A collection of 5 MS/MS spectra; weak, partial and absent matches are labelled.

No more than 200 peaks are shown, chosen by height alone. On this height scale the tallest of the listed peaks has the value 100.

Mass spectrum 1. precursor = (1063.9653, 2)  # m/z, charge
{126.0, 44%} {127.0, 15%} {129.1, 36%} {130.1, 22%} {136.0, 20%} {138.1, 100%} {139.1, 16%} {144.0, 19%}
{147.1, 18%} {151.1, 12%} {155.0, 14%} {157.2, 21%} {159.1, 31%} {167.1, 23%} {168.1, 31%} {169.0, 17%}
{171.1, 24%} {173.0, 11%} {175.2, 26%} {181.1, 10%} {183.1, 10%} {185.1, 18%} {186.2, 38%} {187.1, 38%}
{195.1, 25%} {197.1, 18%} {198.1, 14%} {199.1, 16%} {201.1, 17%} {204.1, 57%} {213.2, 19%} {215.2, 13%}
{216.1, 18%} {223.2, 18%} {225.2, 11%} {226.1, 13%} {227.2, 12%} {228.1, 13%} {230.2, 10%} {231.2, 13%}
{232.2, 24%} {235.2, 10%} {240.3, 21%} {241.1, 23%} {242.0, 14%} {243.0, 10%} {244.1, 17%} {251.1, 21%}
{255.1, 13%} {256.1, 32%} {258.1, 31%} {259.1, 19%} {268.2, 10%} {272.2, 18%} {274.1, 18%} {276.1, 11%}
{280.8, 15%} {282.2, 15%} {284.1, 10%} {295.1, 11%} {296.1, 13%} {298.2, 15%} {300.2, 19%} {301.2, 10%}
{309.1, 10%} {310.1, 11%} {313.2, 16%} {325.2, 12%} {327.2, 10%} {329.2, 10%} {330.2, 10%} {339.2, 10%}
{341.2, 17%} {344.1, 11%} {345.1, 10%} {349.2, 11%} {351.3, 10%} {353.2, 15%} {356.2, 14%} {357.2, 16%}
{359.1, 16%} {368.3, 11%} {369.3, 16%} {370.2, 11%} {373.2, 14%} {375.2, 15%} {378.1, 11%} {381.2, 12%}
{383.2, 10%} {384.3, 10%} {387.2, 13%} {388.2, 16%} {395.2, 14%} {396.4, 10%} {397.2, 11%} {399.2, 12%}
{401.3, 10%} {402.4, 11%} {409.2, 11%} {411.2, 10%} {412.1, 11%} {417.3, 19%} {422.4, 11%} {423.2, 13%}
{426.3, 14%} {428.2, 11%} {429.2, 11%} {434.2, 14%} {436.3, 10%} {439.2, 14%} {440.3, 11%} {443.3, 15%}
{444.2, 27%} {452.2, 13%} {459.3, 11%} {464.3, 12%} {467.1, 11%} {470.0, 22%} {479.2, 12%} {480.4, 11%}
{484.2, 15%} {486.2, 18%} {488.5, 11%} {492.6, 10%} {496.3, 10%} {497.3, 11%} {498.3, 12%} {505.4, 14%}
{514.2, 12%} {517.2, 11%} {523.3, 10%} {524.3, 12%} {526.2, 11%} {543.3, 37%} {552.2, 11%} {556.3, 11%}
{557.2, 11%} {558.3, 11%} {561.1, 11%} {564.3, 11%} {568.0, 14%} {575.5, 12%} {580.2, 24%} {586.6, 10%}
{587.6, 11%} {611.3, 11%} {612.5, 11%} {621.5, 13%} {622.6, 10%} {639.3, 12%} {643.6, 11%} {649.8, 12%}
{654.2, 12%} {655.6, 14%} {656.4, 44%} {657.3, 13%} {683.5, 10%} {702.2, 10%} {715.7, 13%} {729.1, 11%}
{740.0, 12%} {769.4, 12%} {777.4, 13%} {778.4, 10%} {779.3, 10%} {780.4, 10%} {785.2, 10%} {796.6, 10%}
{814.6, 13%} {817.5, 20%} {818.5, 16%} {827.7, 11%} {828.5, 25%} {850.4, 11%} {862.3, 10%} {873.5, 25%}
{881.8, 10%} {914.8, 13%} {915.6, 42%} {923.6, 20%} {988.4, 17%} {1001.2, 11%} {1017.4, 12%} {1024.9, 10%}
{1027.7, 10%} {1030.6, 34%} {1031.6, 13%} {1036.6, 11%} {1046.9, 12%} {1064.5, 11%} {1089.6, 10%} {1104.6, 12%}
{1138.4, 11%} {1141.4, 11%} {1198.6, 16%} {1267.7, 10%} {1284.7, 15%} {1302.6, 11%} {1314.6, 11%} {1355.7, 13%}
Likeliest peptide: SVSTPSDAGS[Phospho]QDSGDLGPLTR (95%)
Share of listed intensity explained: 14%
Source protein: Cytoplasmic dynein 1 intermediate chain 1 (Dync1i1, O88485)
Labelled peaks: y1 (175.2) | y5 (543.3) | y6 (656.4) | y8 (828.5) | y9 (915.6) | y10 (1030.6) | b3 (274.1) | b4 (375.2) | y1-18 (157.2) | y13-98 (1284.7) | y14-98 (1355.7) | b3-18 (256.1) | b4-18 (357.2) | a2 (159.1) | a5 (444.2) | y6 isotope (657.3) | y10 isotope (1031.6)

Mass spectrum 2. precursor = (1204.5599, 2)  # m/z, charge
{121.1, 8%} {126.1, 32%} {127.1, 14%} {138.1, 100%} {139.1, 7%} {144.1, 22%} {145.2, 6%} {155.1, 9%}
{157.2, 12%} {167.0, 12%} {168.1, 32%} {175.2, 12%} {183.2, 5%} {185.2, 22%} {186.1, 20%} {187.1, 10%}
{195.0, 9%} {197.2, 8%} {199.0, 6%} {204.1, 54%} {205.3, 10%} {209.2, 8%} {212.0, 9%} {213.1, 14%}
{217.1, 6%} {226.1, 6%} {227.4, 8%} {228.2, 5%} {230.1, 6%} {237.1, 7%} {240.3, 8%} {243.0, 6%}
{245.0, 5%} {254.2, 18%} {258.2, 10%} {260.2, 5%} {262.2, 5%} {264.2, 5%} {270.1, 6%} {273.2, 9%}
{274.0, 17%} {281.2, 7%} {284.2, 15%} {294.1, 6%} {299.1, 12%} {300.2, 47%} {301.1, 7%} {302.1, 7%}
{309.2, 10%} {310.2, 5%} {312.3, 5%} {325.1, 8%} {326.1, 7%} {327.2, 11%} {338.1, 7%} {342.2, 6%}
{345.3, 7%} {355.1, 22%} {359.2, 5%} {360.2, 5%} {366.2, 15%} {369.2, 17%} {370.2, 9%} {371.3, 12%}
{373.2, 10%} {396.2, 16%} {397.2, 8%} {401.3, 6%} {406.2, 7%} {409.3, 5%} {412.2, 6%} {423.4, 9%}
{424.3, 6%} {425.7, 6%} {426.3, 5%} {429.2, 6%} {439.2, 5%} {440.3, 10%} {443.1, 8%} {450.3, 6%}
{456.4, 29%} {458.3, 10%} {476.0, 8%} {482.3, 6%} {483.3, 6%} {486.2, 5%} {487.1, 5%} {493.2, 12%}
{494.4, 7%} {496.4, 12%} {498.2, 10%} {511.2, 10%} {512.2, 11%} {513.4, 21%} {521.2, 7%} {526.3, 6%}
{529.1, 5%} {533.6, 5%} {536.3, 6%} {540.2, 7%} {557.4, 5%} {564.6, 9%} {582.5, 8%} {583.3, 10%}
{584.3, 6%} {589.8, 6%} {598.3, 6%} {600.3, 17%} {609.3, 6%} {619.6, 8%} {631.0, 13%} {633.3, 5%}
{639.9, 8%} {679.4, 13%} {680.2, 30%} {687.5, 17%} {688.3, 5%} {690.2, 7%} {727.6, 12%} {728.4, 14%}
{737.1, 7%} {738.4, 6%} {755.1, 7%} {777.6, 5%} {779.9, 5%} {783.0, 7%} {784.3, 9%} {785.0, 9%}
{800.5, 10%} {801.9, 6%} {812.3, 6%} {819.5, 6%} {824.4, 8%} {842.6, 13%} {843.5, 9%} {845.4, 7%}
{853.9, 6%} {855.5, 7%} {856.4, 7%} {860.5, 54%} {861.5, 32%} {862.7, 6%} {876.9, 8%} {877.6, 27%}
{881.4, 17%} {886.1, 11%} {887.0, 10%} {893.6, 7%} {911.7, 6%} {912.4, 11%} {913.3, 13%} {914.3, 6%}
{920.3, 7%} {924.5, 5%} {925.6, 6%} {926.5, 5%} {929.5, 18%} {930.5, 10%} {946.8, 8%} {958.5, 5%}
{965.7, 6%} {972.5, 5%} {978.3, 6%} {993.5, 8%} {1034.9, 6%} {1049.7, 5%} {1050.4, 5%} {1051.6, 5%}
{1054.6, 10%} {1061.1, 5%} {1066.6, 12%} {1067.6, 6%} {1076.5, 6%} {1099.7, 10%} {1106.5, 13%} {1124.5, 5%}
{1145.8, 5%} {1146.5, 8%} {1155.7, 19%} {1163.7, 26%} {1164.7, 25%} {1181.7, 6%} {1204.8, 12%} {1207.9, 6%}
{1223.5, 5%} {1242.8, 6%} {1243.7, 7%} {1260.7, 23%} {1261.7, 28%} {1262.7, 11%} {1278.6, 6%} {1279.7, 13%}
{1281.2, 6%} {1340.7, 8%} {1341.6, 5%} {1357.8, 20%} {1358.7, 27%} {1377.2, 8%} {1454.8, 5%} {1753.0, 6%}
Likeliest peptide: unknown

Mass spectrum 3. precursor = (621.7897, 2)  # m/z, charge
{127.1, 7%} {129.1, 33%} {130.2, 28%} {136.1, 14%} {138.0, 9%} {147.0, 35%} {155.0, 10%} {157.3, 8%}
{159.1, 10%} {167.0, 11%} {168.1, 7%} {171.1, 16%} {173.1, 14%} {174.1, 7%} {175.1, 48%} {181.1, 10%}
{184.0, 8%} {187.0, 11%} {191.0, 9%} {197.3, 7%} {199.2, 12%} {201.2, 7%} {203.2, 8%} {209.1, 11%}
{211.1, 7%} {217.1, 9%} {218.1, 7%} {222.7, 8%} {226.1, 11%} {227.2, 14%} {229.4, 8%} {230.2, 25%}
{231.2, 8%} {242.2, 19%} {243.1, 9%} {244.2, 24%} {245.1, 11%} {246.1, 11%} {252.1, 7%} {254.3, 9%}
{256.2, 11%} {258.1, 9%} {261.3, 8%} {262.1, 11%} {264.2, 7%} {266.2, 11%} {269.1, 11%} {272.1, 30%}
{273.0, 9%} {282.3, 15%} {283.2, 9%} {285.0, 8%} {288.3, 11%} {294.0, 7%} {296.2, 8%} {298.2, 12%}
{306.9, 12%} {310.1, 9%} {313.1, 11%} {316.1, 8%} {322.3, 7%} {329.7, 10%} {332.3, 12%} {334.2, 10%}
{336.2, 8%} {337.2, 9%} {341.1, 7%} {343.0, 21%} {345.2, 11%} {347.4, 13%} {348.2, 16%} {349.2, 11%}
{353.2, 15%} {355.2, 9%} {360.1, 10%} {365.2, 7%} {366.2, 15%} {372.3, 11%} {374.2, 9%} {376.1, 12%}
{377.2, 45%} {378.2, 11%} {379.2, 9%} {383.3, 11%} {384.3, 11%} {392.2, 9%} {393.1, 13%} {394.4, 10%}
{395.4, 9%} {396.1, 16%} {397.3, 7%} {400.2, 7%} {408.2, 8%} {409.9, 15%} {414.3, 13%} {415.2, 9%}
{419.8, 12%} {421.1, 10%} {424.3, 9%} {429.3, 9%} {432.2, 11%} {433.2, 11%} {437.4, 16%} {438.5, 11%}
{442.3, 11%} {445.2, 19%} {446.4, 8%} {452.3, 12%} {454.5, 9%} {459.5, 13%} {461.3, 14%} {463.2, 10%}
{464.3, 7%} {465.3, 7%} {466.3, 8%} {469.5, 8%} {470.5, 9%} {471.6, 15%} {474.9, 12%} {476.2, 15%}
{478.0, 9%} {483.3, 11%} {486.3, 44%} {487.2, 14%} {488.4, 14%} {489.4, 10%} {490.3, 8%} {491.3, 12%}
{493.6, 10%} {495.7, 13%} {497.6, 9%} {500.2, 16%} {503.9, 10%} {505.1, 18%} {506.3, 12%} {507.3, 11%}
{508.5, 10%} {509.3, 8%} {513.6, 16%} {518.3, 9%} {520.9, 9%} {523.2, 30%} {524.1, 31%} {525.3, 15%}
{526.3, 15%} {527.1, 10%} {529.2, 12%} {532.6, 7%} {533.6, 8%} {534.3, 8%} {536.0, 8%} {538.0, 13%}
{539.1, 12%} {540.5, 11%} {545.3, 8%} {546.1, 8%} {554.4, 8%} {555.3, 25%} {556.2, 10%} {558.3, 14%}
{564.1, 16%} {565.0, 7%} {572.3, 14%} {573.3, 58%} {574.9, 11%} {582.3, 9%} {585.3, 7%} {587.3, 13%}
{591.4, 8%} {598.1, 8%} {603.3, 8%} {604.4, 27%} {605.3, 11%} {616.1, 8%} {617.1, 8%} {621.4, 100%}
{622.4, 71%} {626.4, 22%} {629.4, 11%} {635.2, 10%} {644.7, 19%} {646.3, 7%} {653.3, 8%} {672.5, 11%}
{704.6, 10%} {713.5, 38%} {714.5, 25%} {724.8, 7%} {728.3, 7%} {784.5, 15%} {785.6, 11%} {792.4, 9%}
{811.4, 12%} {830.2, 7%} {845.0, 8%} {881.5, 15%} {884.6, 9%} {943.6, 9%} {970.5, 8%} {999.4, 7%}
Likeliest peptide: TATSASAS[Phospho]PTLR (65%) or TATSAS[Phospho]ASPTLR (35%)
Source protein: Auxilin (Dnajc6, Q80TZ3)
Labelled peaks, taking the likeliest candidate: y1 (175.1) | y2 (288.3) | y4 (486.3) | y5 (653.3) | y7 (811.4) | b2 (173.1) | b5 (432.2) | y5-98 (555.3) | y6-98 (626.4) | y7-98 (713.5) | y8-98 (784.5) | b3-18 (256.2) | precursor-98^2 (573.3) | y4 isotope (487.2) | y5-98 isotope (556.2)

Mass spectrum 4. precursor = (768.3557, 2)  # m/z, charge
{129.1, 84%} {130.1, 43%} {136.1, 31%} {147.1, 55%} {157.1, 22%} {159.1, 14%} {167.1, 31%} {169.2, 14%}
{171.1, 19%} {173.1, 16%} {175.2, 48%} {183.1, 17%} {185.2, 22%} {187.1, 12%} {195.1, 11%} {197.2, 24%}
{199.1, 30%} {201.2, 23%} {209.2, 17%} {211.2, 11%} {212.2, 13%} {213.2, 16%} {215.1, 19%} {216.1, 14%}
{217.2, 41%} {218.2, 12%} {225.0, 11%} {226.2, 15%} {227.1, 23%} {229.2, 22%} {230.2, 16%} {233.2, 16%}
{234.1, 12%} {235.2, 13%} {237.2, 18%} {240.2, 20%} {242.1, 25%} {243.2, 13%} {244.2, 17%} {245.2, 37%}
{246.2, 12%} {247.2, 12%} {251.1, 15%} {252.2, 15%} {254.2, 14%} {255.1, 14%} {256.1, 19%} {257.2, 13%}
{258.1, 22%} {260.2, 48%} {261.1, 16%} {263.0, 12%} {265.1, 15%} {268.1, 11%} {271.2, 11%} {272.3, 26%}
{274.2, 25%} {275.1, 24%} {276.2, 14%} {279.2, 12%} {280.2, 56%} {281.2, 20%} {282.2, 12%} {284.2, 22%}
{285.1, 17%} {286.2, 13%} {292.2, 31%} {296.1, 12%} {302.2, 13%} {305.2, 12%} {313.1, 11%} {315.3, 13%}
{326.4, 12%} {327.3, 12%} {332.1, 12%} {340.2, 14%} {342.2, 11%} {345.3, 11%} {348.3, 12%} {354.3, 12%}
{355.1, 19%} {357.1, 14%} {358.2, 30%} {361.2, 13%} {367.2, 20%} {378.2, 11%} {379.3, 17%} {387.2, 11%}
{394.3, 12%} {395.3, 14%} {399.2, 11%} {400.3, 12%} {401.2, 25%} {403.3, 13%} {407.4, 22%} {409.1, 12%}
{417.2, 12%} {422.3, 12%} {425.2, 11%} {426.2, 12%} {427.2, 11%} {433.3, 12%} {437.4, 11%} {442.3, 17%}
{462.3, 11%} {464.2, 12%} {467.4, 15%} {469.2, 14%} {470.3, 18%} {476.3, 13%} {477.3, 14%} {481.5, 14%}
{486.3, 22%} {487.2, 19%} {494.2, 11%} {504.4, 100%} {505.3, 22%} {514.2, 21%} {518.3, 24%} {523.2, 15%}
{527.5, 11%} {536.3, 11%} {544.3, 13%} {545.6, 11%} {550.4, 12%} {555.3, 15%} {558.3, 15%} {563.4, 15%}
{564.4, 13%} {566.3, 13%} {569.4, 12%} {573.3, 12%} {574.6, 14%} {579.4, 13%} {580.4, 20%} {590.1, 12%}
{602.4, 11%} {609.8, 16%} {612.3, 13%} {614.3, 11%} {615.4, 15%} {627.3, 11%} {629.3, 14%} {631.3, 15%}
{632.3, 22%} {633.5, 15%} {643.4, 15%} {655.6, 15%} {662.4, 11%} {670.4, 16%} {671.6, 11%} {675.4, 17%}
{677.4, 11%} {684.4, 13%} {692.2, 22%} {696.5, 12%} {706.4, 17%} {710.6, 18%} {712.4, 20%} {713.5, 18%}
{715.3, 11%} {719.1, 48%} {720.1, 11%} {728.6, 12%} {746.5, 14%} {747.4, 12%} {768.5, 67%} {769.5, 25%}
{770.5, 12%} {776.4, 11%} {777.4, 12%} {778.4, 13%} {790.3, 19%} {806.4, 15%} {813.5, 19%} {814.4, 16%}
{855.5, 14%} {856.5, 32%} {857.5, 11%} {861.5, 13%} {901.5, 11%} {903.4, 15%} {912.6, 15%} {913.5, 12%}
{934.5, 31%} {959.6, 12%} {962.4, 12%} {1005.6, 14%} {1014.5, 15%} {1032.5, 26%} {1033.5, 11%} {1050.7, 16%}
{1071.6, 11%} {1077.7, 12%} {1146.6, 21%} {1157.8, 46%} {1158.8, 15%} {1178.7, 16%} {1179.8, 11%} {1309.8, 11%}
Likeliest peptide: KYS[Phospho]DTDIEPFLK (75%) or KYSDT[Phospho]DIEPFLK (25%)
Source protein: Cytoskeleton-associated protein 5 (Ckap5, A2AGT5)
Labelled peaks, taking the likeliest candidate: y1 (147.1) | y2 (260.2) | y3 (407.4) | y4 (504.4) | y5 (633.5) | y6 (746.5) | y7 (861.5) | y9 (1077.7) | b2 (292.2) | b5 (675.4) | b6 (790.3) | b7 (903.4) | b8 (1032.5) | y1-18 (129.1) | y10-98 (1146.6) | b3-98 (361.2) | b4-98 (476.3) | b8-98 (934.5) | b8-18 (1014.5) | precursor-98^2 (719.1) | immonium Y (136.1) | y4 isotope (505.3) | b8 isotope (1033.5)

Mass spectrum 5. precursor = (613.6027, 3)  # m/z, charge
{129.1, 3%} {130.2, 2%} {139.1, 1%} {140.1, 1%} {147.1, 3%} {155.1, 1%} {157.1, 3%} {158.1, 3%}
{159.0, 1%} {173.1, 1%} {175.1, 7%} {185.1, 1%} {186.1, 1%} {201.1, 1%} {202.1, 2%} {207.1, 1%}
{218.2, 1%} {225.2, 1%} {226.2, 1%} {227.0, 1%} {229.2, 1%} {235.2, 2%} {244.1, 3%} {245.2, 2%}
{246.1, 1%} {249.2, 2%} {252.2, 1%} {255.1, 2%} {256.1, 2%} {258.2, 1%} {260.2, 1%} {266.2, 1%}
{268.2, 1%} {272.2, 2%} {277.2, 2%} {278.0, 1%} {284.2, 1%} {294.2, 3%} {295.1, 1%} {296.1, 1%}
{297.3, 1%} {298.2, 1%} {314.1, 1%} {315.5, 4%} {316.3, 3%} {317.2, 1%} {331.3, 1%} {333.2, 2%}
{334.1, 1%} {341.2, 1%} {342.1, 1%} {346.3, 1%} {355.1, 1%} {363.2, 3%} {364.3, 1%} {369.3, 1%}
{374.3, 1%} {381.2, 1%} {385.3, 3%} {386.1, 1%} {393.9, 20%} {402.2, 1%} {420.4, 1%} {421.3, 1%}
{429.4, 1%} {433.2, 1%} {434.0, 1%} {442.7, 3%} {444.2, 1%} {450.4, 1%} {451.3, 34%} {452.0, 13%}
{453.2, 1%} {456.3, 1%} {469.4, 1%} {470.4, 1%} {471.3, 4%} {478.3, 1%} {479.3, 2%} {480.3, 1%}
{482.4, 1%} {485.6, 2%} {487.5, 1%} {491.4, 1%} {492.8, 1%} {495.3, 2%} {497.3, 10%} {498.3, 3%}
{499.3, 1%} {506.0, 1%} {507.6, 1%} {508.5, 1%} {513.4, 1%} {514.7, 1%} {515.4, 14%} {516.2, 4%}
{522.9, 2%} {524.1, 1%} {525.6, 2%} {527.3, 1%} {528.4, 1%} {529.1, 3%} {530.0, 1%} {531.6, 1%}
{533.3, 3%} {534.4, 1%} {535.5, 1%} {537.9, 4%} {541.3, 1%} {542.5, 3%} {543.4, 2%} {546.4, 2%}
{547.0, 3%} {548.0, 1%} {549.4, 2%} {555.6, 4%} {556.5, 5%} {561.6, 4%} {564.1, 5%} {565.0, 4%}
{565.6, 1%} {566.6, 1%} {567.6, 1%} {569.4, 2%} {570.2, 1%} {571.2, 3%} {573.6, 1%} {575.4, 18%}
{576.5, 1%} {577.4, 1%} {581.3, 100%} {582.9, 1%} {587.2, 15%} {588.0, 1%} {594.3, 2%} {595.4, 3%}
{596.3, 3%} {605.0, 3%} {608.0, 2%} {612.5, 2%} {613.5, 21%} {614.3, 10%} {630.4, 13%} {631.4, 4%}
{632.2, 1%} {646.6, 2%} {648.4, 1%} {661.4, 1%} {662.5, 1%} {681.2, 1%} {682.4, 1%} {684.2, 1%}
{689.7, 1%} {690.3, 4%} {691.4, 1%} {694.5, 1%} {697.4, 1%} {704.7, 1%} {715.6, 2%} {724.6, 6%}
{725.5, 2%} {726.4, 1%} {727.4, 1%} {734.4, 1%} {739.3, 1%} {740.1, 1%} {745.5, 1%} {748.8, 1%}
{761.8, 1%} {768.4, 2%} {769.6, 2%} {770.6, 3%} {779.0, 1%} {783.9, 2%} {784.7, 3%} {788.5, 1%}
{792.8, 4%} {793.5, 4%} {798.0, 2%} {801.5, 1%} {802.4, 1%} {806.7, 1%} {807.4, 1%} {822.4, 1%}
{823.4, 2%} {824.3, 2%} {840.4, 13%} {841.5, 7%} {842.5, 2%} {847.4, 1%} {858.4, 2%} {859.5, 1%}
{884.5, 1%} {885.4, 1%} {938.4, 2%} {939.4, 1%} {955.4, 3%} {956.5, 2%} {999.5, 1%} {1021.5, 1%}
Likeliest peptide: RHS[Phospho]SGSMDDRPSISAR (60%) or RHSS[Phospho]GSMDDRPSISAR (20%) or RHSSGS[Phospho]MDDRPSISAR (15%)
Source protein: Small G protein signaling modulator 1 (Sgsm1, Q8BPQ7)
Labelled peaks, taking the likeliest candidate: y1 (175.1) | y5 (533.3) | y6 (630.4) | y7^2 (393.9) | y8^2 (451.3) | b2 (294.2) | b7 (823.4) | b8 (938.4) | y1-18 (157.1) | y5-18 (515.4) | y15-98^2 (792.8) | b5-18 (587.2) | b8-98 (840.4) | b9-98 (955.4) | b10-98^2 (556.5) | b15-98^2 (783.9) | a1 (129.1) | precursor-98^3 (581.3) | y5-18 isotope (516.2) | y5 isotope (534.4) | y6 isotope (631.4) | b8-98 isotope (841.5) | b8 isotope (939.4) | b9-98 isotope (956.5)

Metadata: Species sampled: Mus musculus. Instrument | Orbitrap Fusion Lumos. Fragment masses are of low resolution, good to about 0.5 m/z.